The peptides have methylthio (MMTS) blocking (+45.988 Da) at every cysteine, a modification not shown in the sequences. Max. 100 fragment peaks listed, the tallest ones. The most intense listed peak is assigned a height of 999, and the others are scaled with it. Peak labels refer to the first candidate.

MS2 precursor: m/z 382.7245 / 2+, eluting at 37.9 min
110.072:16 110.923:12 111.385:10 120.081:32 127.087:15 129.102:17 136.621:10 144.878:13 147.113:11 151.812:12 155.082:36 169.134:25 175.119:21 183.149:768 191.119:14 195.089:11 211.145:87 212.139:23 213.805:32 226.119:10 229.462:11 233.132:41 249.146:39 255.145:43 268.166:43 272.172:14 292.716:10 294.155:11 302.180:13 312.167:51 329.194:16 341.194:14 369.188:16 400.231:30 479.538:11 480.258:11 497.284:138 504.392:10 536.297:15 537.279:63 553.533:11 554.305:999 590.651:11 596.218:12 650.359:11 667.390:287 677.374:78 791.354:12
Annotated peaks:
| m/z | ion |
|---|---|
| 175.119 | y1 |
| 272.172 | y2 |
| 329.194 | y3 |
| 400.231 | y4 |
| 497.284 | y5 |
| 249.146 | y5^2 |
| 554.305 | y6 |
| 667.390 | y7 |
| 211.145 | b2 |
| 268.166 | b3 |
| 255.145 | y2-NH3 |
| 312.167 | y3-NH3 |
| 480.258 | y5-NH3 |
| 537.279 | y6-NH3 |
| 650.359 | y7-NH3 |
| 183.149 | a2 |
| 127.087 | int(GP-CO) |
| 155.082 | int(GP) |
| 226.119 | int(GPA) |
Likeliest peptide: PIGPAGPR
How sure: confident, 99%
Also possible: none
PTMs: none
Chemical formula: C34H57N11O9
Precursor mass error: +0.5 ppm
Share of listed intensity explained: 84%
Backbone bonds with an ion: 7 of 7
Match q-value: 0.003
Protein: Collagen alpha-2(I) chain (Col1a2, Q01149)
Protein positions: 485-492
Neutral mass: 763.434 Da

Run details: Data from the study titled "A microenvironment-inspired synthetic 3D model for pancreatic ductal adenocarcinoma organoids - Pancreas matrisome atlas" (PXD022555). The sample is from Mus musculus. Atlas of the normal mouse pancreas matrisome, built to inform a synthetic 3D matrix for pancreatic ductal adenocarcinoma organoids. Extracellular matrix proteins from normal pancreata of 10 C57BL/6 mice were profiled by label-free LC-MS/MS. Conditions of this sample: strain: C57BL/6; material: pancreas; health: normal; extract: extracellular matrix proteins. Digestion protease: trypsin. What were the spectra measured on? Q Exactive HF-X.